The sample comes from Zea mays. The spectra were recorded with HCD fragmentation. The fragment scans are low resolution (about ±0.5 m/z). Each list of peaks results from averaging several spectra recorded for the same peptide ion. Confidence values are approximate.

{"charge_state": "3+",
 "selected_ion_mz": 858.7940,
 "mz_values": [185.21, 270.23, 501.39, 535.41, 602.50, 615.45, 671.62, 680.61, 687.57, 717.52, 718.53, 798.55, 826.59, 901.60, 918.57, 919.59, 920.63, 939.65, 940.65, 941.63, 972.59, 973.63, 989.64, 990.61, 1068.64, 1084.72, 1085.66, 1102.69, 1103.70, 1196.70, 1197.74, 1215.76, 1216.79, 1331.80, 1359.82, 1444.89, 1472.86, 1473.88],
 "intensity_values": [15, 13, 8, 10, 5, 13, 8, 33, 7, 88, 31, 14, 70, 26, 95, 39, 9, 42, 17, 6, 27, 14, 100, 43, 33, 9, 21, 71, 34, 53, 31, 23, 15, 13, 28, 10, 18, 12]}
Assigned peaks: 717.52 y7; 918.57 y9; 989.64 y10; 1102.69 y11; 1215.76 y12; 270.23 b2; 826.59 b7; 939.65 b8; 1068.64 b9; 1196.70 b10; 1359.82 b11; 680.61 b11++; 1472.86 b12; 602.50 y6-H2O; 901.60 y9-NH3; 1084.72 y11-H2O; 1085.66 y11-NH3; 671.62 b11-H2O++; 798.55 a7; 1331.80 a11; 1444.89 a12; 718.53 y7 iso1; 919.59 y9 iso1; 940.65 b8 iso1; 990.61 y10 iso1; 1103.70 y11 iso1; 1197.74 b10 iso1; 1216.79 y12 iso1; 1473.88 b12 iso1
Candidates, best first:
  LRDNDLVLEQYLLANSPGIAGFR - 90%
Modified residues: none
Intensity explained: 90%